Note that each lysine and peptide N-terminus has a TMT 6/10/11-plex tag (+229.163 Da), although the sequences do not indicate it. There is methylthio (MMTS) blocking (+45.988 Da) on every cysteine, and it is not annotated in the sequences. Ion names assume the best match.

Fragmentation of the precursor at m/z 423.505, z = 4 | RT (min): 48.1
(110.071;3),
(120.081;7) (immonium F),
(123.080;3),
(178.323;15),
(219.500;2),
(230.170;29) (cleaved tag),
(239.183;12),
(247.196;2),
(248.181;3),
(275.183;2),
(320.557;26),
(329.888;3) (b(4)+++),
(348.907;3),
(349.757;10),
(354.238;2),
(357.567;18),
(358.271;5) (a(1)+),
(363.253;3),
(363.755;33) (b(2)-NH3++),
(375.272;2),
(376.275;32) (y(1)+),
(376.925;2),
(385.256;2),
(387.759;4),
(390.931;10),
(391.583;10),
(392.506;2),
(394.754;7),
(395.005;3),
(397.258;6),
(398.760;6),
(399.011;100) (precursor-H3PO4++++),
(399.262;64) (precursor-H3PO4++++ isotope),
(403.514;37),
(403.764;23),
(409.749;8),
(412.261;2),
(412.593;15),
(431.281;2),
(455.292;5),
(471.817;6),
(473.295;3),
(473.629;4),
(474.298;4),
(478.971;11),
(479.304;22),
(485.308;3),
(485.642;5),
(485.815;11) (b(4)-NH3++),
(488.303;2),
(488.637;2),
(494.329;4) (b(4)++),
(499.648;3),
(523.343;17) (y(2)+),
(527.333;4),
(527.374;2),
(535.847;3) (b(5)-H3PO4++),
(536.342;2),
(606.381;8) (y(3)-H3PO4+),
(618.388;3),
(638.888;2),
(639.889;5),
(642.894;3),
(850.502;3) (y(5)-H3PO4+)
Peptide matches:
* RKPFT(ph)FK: 99%
Molecular formula: C69[13C]12H131N15[15N]3O18P
Backbone bonds with an ion: 3 of 6
Neutral mass: 1689.991 Da

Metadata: The analysed material came from Mus musculus. Conditions of this sample: strain: C57BL/6J; material: quadriceps muscle; extract: TiO2 phosphopeptide enrichment (acetyl-lysine flow-through); sex: female; mixed groups: young, aged, aged + Corylin, pooled reference. Cleaved with trypsin. Instrument for these spectra: Orbitrap Fusion Lumos.